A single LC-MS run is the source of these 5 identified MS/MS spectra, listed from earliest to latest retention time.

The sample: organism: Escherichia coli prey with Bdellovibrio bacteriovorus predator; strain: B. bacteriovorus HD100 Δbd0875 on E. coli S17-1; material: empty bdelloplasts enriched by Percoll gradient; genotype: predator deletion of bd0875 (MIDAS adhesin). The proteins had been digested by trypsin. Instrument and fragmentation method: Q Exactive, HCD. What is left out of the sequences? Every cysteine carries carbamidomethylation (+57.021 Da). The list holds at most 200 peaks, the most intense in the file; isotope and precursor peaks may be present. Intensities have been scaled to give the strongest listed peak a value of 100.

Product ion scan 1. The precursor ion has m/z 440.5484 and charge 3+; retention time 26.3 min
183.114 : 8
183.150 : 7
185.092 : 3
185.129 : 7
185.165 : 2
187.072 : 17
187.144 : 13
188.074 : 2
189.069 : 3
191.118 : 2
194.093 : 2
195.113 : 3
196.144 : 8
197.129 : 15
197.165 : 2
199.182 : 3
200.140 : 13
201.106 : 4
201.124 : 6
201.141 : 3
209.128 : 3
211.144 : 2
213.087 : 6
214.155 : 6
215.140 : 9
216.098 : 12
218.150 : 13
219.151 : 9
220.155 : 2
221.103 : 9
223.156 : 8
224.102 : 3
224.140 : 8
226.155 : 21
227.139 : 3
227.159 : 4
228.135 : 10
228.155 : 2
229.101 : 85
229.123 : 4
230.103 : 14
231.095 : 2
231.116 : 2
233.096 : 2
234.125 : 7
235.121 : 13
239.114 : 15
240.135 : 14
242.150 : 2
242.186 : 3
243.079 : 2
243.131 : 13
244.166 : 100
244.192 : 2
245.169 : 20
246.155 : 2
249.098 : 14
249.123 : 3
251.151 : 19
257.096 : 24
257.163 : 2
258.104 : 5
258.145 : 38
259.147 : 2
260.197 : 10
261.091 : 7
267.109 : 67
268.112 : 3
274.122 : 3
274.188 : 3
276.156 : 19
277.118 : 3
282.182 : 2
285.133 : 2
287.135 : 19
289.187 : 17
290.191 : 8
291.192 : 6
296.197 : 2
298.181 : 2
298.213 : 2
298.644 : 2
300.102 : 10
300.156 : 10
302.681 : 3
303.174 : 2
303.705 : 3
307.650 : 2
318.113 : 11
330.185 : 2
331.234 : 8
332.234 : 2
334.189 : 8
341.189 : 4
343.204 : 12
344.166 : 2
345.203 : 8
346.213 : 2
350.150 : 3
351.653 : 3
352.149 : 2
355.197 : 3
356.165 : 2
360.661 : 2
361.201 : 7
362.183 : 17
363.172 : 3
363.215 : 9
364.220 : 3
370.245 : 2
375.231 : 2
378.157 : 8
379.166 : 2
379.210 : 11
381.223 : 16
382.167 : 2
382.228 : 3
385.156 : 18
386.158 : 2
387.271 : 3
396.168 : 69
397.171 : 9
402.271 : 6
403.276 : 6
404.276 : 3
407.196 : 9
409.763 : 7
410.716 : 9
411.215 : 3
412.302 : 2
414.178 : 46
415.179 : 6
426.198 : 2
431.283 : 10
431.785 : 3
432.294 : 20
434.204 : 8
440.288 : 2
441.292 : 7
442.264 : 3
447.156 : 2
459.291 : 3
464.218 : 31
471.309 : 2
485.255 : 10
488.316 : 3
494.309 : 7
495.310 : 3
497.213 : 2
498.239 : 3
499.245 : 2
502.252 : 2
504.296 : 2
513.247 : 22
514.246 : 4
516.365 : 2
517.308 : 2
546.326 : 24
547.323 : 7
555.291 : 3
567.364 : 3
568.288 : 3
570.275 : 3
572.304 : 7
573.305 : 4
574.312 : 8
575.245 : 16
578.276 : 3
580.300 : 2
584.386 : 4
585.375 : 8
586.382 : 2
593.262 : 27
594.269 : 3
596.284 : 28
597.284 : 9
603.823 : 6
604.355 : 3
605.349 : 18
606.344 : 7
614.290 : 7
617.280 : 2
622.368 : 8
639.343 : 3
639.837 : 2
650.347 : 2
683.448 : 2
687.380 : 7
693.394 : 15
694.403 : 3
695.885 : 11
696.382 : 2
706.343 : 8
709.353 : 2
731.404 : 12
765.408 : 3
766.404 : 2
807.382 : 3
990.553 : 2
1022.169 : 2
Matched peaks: 276.16 y2 +EK; 407.20 y3 +M; 464.22 y4 +G; 593.26 y5 +E; 706.34 y6 +L; 267.11 b2 +HE; 414.18 b3 +F; 513.25 b4 +V; 614.29 b5 +T; 307.65 b5 2+; 258.15 y2-H2O; 224.10 y4-NH3 2+; 575.25 y5-H2O; 249.10 b2-H2O; 396.17 b3-H2O; 596.28 b5-H2O; 298.64 b5-H2O 2+; 239.11 a2; 485.26 a4; 300.10 internal-EGM-H2O; 300.16 internal-LEG; 318.11 internal-EGM; 447.16 internal-EGME; 259.15 y2-H2O isotope; 268.11 b2 isotope; 397.17 b3-H2O isotope; 415.18 b3 isotope; 514.25 b4 isotope; 594.27 y5 isotope; 597.28 b5-H2O isotope
Call: HEFVTLEGMEK
Assignment confidence: 99%
Calculated mass: 1318.6227 Da
Error: +0.5 ppm
Neutral mass: 1318.623 Da
Residues the ladder does not order: H1-E2, E10-K11

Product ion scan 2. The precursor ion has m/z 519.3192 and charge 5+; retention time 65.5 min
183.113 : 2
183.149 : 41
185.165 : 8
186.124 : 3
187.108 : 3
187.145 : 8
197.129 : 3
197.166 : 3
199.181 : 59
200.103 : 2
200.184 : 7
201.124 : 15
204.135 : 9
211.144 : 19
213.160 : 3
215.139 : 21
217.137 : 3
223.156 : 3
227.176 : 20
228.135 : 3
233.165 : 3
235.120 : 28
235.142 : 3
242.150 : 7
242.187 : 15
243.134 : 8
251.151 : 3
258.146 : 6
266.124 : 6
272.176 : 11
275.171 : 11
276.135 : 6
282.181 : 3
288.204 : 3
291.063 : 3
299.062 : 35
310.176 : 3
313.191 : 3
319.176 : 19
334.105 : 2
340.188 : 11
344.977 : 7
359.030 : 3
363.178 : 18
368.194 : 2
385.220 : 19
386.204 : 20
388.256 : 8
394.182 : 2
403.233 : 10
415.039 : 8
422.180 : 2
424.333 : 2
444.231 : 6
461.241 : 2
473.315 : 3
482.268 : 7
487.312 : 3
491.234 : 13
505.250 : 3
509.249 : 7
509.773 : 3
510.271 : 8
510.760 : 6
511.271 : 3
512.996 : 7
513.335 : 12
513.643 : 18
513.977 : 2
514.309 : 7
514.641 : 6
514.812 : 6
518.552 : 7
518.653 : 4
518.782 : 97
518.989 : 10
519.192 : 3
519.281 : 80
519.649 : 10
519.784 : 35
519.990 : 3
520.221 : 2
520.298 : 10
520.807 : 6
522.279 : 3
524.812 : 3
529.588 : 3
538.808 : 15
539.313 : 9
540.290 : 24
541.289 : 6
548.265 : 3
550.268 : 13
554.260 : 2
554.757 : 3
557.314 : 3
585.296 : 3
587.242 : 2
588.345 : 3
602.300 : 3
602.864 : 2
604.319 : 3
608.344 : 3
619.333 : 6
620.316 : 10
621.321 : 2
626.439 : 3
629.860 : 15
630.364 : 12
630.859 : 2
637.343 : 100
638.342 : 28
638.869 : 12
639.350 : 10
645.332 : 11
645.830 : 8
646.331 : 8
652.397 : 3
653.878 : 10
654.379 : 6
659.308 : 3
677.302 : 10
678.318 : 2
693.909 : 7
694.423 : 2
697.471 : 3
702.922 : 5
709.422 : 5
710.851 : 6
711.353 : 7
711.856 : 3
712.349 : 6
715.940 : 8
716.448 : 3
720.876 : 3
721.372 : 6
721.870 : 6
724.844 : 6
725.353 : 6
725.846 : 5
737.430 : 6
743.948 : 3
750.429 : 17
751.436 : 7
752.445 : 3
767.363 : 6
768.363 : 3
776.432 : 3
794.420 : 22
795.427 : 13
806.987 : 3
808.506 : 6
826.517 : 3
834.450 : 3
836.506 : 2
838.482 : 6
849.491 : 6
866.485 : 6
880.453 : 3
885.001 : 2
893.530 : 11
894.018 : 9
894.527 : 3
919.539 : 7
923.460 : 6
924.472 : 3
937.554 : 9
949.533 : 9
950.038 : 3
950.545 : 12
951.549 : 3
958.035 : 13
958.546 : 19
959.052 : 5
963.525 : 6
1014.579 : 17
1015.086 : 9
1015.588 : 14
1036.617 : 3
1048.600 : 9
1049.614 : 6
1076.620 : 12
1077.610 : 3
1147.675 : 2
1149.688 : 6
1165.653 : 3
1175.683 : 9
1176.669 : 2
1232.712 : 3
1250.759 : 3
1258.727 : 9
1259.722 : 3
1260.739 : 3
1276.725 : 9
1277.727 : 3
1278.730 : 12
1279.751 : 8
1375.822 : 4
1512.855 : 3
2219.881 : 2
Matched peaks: 275.17 y2 +QK; 403.23 y3 +Q; 540.29 y4 +H; 637.34 y5 +P; 319.18 y5 2+; 750.43 y6 +L; 849.49 y7 +V; 950.55 y8 +T; 743.95 y13 2+; 893.53 y16 2+ +GIE; 958.04 y17 2+ +E; 1014.58 y18 2+ +L; 227.18 b2 +LL; 715.94 b13 2+; 258.15 y2-NH3; 385.22 y3-H2O; 386.20 y3-NH3; 522.28 y4-H2O; 620.32 y5-NH3; 885.00 y16-NH3 2+; 949.53 y17-NH3 2+; 199.18 a2; 282.18 internal-PAL; 340.19 internal-PLE; 363.18 internal-PHQ; 394.18 internal-HQQ; 491.23 internal-PHQQ; 200.18 a2 isotope; 541.29 y4 isotope; 621.32 y5-NH3 isotope; 638.34 y5 isotope; 639.35 y5 2nd isotope; 716.45 b13 2+ isotope; 751.44 y6 isotope; 752.45 y6 2nd isotope; 950.04 y17-NH3 2+ isotope; 951.55 y8 isotope; 1015.09 y18 2+ isotope; 1015.59 y18 2+ 2nd isotope
Call: LLLKPLEGIERPALVTVLPHQQK
Assignment confidence: 99%
Calculated mass: 2591.5527 Da
Error: +2.7 ppm
Neutral mass: 2591.560 Da
Residues the ladder does not order: L3-P5, G8-E10, R11-A13, L14-V15, Q22-K23

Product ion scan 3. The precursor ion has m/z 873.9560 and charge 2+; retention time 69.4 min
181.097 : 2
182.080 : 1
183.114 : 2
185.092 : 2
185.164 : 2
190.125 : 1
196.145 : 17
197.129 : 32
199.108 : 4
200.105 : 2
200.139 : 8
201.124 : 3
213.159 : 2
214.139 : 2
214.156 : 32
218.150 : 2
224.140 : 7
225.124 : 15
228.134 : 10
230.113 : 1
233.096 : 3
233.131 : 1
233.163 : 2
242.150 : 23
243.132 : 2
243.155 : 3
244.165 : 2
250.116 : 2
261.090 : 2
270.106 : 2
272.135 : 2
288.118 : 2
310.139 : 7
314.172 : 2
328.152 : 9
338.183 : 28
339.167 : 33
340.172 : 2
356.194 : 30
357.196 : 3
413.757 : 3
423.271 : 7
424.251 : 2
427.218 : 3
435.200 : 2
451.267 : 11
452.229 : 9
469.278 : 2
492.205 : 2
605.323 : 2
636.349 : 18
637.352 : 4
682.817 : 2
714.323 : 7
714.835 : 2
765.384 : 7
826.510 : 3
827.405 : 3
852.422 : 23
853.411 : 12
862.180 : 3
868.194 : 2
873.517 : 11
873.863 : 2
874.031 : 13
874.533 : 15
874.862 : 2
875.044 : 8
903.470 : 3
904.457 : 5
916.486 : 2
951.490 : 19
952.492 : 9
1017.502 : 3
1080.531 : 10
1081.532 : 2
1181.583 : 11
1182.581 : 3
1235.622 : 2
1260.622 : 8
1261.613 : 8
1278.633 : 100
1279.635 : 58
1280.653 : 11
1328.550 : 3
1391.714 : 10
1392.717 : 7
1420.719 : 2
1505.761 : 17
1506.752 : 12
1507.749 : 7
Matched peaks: 452.23 y3 +YNR; 636.35 y5 +AI; 765.38 y6 +E; 852.42 y7 +S; 951.49 y8 +V; 1080.53 y9 +E; 1181.58 y10 +T; 1278.63 y11 +P; 1391.71 y12 +L; 1505.76 y13 +N; 242.15 b2 +QI; 356.19 b3 +N; 469.28 b4 +L; 272.14 y2-NH3; 435.20 y3-NH3; 1260.62 y11-H2O; 1261.61 y11-NH3; 224.14 b2-H2O; 225.12 b2-NH3; 338.18 b3-H2O; 339.17 b3-NH3; 451.27 b4-H2O; 214.16 a2; 181.10 internal-PT-H2O; 199.11 internal-PT; 200.14 internal-IN-CO; 228.13 internal-IN; 270.11 internal-SEA-H2O; 288.12 internal-SEA; 310.14 internal-PTE-H2O; 314.17 internal-EAI; 328.15 internal-PTE; 427.22 internal-PTEV; 243.16 b2 isotope; 340.17 b3-NH3 isotope; 357.20 b3 isotope; 637.35 y5 isotope; 952.49 y8 isotope; 1081.53 y9 isotope; 1182.58 y10 isotope; 1279.64 y11 isotope; 1392.72 y12 isotope; 1506.75 y13 isotope; 1507.75 y13 2nd isotope
Call: QINLPTEVSEAIYNR
Assignment confidence: 99%
Calculated mass: 1745.8948 Da
Error: +1.5 ppm
Neutral mass: 1745.897 Da
Residues the ladder does not order: Q1-I2, A11-I12, Y13-R15

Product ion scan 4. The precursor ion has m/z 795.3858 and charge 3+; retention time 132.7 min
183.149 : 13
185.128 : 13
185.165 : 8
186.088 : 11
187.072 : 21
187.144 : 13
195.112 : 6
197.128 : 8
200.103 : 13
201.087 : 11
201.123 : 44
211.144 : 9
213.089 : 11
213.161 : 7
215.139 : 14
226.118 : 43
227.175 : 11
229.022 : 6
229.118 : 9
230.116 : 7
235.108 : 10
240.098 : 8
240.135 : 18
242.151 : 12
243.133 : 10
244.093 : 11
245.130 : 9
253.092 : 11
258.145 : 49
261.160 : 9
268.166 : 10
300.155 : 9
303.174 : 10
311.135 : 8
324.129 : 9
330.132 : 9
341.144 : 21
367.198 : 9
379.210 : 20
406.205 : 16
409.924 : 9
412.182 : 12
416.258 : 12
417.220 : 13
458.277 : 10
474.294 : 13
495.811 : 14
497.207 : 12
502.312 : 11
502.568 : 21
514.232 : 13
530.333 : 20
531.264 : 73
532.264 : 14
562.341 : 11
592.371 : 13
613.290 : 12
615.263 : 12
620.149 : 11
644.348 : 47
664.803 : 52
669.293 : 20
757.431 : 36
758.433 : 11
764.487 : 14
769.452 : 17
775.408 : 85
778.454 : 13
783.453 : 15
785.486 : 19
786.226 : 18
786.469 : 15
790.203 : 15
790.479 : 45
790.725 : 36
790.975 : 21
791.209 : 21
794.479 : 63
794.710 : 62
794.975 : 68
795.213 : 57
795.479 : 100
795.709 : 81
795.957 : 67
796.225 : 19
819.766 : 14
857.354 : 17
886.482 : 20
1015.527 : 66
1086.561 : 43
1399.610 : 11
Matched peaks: 303.17 y3 +GAR; 417.22 y4 +N; 531.26 y5 +N; 644.35 y6 +L; 757.43 y7 +L; 886.48 y8 +E; 1015.53 y9 +E; 1086.56 y10 +A; 226.12 b3 +GAP; 669.29 b7; 514.23 y5-NH3; 240.14 internal-GIS-H2O; 258.15 internal-GIS; 330.13 internal-AEE; 341.14 internal-PQD; 412.18 internal-APQD; 532.26 y5 isotope; 758.43 y7 isotope
Call: GAPQDAEQMGISLAEELLNNGAR
Assignment confidence: 90%
Calculated mass: 2383.1438 Da
Error: -3.4 ppm
Neutral mass: 2383.136 Da
Residues the ladder does not order: G1-P3, Q4-E7, Q8-L13, G21-R23

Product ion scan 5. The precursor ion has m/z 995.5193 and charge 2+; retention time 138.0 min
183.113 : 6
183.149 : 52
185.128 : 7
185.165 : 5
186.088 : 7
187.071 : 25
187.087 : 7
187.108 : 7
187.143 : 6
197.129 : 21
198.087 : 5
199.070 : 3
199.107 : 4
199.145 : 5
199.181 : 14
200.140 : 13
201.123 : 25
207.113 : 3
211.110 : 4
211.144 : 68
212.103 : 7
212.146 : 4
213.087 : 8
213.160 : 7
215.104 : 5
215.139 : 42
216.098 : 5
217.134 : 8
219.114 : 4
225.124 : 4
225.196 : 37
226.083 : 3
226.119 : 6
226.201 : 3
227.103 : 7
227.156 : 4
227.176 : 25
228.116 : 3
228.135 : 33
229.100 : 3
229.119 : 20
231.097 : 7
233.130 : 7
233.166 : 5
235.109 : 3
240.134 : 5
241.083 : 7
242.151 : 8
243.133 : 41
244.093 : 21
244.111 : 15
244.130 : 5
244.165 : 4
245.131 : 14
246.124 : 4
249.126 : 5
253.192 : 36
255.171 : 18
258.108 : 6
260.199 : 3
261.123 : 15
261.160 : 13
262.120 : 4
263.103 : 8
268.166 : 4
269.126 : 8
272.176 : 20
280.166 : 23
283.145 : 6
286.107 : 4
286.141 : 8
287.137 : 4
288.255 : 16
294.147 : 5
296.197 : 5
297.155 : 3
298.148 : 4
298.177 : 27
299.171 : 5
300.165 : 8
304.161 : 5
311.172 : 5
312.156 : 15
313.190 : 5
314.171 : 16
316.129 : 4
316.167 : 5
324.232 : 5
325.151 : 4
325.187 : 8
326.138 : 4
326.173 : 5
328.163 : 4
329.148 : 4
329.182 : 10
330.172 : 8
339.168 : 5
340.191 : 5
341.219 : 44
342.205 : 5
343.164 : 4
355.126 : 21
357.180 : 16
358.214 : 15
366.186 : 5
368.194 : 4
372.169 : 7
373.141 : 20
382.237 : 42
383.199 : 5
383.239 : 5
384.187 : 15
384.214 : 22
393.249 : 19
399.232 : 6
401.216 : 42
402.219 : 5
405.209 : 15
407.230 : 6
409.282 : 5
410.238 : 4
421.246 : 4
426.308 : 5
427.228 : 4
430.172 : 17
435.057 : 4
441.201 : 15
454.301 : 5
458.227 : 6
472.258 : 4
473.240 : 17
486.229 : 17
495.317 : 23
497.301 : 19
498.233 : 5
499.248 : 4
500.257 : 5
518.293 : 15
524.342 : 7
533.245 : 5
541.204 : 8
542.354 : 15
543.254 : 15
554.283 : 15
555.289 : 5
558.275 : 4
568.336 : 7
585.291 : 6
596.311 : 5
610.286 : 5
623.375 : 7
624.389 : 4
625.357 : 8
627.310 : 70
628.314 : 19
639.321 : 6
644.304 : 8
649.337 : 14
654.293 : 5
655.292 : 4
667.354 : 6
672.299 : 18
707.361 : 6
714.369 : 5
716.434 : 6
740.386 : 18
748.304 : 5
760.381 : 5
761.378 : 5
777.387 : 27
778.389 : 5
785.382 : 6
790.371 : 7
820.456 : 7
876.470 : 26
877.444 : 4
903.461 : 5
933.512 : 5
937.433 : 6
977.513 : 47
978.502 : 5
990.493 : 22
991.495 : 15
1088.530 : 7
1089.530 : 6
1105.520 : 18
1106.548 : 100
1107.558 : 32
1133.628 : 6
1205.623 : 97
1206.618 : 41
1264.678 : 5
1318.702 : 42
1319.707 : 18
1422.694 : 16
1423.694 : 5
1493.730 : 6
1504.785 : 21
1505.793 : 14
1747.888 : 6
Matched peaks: 304.16 y2 +ER; 405.21 y3 +T; 518.29 y4 +L; 649.34 y5 +M; 1747.89 y15; 243.13 b2 +IE; 357.18 b4 +GG; 672.30 b6 +EW; 785.38 b7 +L; 287.14 y2-NH3; 225.12 b2-H2O; 339.17 b4-H2O; 654.29 b6-H2O; 215.14 a2; 329.18 a4; 644.30 a6
Call: IEGGEWLVETVKMLTER
Assignment confidence: 90%
Calculated mass: 1989.0241 Da
Error: -0.0 ppm
Neutral mass: 1989.024 Da
Residues the ladder does not order: I1-E2, E5-W6, V8-K12, E16-R17